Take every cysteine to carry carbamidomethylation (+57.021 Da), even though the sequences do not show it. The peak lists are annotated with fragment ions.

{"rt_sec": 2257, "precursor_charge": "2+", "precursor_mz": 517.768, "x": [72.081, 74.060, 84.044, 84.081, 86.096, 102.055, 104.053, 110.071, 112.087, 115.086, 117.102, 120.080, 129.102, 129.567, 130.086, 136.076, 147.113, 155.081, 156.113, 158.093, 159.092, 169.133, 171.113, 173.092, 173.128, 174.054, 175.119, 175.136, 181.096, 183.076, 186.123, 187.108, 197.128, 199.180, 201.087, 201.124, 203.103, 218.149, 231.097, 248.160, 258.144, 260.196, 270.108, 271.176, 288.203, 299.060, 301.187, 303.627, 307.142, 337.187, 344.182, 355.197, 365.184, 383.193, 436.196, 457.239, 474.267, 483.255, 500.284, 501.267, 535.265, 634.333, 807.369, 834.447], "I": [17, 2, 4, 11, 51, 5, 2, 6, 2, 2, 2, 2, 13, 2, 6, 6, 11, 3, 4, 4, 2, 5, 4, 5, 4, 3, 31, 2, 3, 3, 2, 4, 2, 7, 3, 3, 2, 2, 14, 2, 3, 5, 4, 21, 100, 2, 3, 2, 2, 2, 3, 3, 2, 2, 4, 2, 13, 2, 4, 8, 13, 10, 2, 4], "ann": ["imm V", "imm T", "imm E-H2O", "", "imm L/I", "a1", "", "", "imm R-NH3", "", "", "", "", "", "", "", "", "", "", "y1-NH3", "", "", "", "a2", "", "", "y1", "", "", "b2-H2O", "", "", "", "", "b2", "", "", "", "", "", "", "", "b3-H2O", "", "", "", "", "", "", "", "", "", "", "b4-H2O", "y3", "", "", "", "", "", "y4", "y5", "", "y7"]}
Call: EASLVVTCR
Reliability: very high, 99%
Chemical formula: C42H75N13O15S
Monoisotopic mass: 1033.5226 Da
Backbone bonds with an ion: 5 of 8
Organism: Homo sapiens
Precursor neutral mass: 1033.521 Da

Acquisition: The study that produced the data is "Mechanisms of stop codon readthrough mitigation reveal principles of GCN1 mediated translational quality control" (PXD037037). Organisms in this study: Caenorhabditis elegans and Homo sapiens. Protein digestion was performed with trypsin. The peptide ions were fragmented by HCD; the mass spectrometer was Q Exactive HF.